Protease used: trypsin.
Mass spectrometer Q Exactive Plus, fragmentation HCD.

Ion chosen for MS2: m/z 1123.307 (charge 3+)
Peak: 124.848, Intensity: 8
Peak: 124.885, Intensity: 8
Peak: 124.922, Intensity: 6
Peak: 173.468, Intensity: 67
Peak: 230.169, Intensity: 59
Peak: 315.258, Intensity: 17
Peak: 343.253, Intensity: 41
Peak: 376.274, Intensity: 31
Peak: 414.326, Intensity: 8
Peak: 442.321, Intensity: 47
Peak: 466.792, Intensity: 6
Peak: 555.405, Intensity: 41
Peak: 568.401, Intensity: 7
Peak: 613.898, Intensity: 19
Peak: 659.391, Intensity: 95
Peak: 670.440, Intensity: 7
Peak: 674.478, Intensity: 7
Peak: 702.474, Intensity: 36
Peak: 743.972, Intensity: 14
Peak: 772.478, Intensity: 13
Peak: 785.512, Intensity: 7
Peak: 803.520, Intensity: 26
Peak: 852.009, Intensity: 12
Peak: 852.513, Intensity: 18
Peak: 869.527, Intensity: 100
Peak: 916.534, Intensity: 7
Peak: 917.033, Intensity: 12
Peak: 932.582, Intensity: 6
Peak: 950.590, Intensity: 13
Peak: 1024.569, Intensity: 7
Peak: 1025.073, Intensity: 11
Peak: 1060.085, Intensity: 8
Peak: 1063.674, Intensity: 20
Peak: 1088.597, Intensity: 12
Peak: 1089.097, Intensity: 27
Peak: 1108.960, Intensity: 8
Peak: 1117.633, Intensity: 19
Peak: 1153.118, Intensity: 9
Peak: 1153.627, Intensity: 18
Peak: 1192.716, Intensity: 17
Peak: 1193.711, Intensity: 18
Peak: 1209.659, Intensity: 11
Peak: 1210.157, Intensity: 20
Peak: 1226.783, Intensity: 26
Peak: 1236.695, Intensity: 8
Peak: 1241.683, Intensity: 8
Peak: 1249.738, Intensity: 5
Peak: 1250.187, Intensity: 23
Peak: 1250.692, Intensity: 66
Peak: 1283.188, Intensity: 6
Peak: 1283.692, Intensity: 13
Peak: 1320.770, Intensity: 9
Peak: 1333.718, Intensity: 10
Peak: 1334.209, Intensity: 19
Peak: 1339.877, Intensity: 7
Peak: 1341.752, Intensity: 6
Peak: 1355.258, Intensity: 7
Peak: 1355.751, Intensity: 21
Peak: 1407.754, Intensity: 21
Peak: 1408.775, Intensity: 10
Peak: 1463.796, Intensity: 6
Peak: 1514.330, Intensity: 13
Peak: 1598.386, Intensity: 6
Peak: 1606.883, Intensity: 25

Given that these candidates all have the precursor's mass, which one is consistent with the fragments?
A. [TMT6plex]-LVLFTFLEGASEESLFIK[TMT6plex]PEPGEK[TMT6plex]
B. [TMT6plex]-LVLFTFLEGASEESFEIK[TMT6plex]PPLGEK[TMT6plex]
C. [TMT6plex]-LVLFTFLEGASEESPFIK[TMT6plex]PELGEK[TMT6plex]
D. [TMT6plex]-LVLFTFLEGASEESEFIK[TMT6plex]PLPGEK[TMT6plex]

D = [TMT6plex]-LVLFTFLEGASEESEFIK[TMT6plex]PLPGEK[TMT6plex]. The b and y ion matches total 23 for A, 28 for B, 21 for C and 31 for D.

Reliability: confident
Ion assignments: intact tag 230.169; a1 315.258; b1 343.253; y1 376.274; a2 414.326; b2 442.321; b3 555.405; internal-IK[TMT6plex]P 568.401; y7^2+ 613.898; y4 659.391; y8^2+ 670.440; a4 674.478; b4 702.474; y9^2+ 743.972; y5 772.478; b5-18 785.512; b5 803.520; y11^2+ 852.009; y11^2+ M+1 852.513; y6 869.527; y12^2+ 916.534; y12^2+ M+1 917.033; b6-18 932.582; b6 950.590; y14^2+ 1024.569; y14^2+ M+1 1025.073; y15^2+ 1060.085; b7 1063.674; y16^2+ 1088.597; y16^2+ M+1 1089.097; prec-17^3+ 1117.633; y17^2+ 1153.118; y17^2+ M+1 1153.627; b8 1192.716; b8 M+1 1193.711; y18^2+ 1209.659; y18^2+ M+1 1210.157; y7 1226.783; b18-17^2+ 1241.683; b9 1249.738; b18^2+ 1250.187; b18^2+ M+1 1250.692; y19^2+ 1283.188; y19^2+ M+1 1283.692; b10 1320.770; y20^2+ 1333.718; y20^2+ M+1 1334.209; y8 1339.877; b20^2+ 1355.258; b20^2+ M+1 1355.751; y22^2+ 1463.796